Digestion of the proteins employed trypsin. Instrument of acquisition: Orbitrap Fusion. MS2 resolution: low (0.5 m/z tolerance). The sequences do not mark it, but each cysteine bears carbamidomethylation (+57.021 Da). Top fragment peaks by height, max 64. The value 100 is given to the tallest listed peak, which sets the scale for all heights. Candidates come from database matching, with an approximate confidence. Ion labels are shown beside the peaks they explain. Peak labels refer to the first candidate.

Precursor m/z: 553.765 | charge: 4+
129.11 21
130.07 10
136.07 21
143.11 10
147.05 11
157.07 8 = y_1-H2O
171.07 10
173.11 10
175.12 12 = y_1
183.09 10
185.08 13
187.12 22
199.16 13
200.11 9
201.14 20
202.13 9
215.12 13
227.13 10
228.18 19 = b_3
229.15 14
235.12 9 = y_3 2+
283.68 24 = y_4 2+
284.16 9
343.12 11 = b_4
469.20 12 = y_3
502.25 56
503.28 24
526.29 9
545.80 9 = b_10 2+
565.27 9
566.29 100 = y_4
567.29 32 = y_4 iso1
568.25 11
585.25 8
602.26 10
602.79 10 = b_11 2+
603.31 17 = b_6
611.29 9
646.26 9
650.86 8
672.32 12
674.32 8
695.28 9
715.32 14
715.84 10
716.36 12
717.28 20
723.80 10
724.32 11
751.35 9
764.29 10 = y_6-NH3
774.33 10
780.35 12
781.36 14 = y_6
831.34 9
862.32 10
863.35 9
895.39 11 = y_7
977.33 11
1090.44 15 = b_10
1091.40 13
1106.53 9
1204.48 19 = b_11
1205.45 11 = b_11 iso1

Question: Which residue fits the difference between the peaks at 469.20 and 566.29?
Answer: The gap equals 97.09 and corresponds to proline (P), which has a residue mass of 97.05.

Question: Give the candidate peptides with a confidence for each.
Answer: {"GGLDFLKDDENINSQPFM[Oxidation]R": "firm, 99%"}

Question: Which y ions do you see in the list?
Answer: y1, y3, y4, y6 and y7.

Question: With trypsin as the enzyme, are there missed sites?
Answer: 1; cleavage was missed after K7.

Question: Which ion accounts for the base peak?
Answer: Assignment for m/z 566.29: y_4, i.e. the last 4 residues (PFMR), charge 1+.